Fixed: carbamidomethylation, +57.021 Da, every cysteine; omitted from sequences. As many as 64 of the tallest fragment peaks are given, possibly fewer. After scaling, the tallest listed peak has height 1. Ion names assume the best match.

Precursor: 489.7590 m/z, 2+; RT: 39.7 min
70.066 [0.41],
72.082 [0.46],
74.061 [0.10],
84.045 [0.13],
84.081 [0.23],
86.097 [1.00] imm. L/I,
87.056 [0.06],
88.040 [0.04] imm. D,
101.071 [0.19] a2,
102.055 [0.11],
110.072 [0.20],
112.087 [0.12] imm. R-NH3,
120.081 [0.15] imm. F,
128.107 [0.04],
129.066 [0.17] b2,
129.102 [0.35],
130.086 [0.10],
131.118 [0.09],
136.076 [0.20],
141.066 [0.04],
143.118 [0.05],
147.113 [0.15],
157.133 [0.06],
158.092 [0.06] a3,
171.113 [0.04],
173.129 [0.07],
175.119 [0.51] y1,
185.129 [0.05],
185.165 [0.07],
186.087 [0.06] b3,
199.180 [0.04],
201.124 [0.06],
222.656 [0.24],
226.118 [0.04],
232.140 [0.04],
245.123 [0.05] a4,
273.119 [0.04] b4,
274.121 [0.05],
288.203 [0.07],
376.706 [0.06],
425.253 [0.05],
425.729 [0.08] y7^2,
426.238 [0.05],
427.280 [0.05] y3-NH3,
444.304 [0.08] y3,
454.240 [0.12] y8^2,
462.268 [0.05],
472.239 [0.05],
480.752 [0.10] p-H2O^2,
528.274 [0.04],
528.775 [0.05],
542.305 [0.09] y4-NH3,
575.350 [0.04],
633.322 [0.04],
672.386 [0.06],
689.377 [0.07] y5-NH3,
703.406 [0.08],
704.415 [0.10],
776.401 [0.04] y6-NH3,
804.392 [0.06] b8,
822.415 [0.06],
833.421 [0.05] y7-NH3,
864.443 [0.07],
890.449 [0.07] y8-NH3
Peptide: AGGSFDLRR (firm)
Precursor error: -0.8 ppm
Explained intensity: 42%
Backbone bonds with an ion: 6 of 8
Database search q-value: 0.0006
From protein: Synaptogyrin-2 (SYNGR2, O43760)
Protein positions: 11-19
Species: Homo sapiens
Neutral mass: 977.503 Da

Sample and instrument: Biological source: Homo sapiens. The protease here was trypsin. Which instrument and fragmentation? Q Exactive Plus and HCD.